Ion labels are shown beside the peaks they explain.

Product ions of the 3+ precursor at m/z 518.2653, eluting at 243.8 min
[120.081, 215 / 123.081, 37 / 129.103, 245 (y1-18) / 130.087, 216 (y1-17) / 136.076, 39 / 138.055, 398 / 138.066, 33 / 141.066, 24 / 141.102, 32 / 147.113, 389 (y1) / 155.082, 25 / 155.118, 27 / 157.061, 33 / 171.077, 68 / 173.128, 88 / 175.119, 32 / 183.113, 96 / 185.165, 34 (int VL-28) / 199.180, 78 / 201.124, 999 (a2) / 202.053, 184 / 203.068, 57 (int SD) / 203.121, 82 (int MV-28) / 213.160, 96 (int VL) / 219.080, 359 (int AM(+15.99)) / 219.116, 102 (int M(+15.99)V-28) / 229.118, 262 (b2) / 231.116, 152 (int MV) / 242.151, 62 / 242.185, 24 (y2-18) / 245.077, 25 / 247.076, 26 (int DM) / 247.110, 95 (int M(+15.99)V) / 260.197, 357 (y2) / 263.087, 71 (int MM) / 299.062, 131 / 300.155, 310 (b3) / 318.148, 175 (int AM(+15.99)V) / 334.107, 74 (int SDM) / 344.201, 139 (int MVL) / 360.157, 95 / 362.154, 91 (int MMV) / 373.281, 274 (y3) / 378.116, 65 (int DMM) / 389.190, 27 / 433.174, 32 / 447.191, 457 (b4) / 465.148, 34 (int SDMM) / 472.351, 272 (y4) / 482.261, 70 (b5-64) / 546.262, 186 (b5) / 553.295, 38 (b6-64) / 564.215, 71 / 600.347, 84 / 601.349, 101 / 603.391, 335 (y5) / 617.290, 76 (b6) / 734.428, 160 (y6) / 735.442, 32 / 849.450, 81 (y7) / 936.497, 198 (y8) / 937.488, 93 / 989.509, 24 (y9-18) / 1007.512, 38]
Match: DLAM(+15.99)VASDMMVLLK (secure)
Modified residues: oxidation on M4 | Calculated monoisotopic mass: 1551.7711 Da | Species: Homo sapiens

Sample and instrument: The sample is from Homo sapiens. The sample: material: cell line; strain: OVCAR5. Cleaved with trypsin. Fragment ions were generated by HCD.